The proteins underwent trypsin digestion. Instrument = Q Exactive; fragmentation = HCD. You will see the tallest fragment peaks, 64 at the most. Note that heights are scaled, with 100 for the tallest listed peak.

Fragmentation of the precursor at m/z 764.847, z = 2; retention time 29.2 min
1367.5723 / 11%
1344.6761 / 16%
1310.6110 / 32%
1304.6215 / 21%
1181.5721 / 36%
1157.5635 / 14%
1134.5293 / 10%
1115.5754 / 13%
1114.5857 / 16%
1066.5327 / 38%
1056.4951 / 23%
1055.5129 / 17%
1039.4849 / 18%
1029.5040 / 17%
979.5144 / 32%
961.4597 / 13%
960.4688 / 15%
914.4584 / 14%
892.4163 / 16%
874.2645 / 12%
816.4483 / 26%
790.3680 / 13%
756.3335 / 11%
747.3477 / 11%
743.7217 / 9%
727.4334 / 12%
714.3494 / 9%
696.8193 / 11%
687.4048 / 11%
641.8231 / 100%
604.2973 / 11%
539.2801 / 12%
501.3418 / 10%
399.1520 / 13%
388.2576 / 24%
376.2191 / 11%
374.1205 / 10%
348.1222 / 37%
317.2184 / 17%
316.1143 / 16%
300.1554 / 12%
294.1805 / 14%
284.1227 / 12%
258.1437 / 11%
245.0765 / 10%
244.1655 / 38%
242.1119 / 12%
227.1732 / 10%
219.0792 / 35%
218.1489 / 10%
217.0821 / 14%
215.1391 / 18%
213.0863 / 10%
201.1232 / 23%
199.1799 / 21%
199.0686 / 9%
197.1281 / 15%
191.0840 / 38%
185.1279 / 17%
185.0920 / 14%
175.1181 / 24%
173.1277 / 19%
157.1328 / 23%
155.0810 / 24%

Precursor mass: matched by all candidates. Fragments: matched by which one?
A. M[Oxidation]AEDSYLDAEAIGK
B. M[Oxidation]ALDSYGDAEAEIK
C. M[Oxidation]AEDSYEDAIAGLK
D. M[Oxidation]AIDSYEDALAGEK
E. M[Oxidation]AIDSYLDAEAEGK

Option: C; peptide: M[Oxidation]AEDSYEDAIAGLK. How many b and y ions match? 9 for A, 2 for B, 11 for C, 2 for D and 3 for E.

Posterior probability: 99%
Peak assignments:
1066.5327	y10
191.0840	a2
348.1222	b3
1181.5721	y11
219.0792	b2
1310.6110	y12
979.5144	y9
816.4483	y8
155.0810	b2-CH4SO
388.2576	y4
317.2184	y3
316.1143	int. AED
399.1520	b4-CH4SO
284.1227	b3-CH4SO
300.1554	int. DAI
687.4048	y7
756.3335	p-NH3 2+
501.3418	y5